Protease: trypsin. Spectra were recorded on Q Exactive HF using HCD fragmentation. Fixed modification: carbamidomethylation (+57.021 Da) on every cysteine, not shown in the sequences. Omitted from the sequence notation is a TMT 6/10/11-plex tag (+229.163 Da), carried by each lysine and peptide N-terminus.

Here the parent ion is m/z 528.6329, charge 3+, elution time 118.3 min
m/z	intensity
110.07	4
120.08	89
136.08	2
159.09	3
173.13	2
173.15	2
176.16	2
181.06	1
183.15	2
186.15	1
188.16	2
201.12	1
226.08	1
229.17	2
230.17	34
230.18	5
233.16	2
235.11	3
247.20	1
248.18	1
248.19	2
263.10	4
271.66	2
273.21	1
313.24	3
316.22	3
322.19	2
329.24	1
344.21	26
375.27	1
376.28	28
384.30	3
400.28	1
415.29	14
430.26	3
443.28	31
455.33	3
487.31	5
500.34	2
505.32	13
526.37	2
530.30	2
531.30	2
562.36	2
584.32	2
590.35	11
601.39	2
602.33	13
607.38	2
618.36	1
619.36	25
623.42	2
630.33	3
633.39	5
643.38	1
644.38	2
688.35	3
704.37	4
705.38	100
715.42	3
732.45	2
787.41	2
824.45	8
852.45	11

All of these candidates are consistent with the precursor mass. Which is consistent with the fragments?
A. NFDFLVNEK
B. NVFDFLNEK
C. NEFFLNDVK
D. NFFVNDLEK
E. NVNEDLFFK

B
b and y ions that find a matching peak: 4 for A, 9 for B, 2 for C, 3 for D and 3 for E.

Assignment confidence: 0.99
Marked peaks:
F immonium: 120.08
intact tag: 230.17
int. FD-28: 235.11
int. FD: 263.10
a1: 316.22
b1: 344.21
y1: 376.28
a2: 415.29
b2: 443.28
y2-18: 487.31
y2: 505.32
a3: 562.36
b3: 590.35
y3-17: 602.33
y3: 619.36
b4-17: 688.35
b4: 705.38
y4-17: 715.42
y4: 732.45
a5: 824.45
b5: 852.45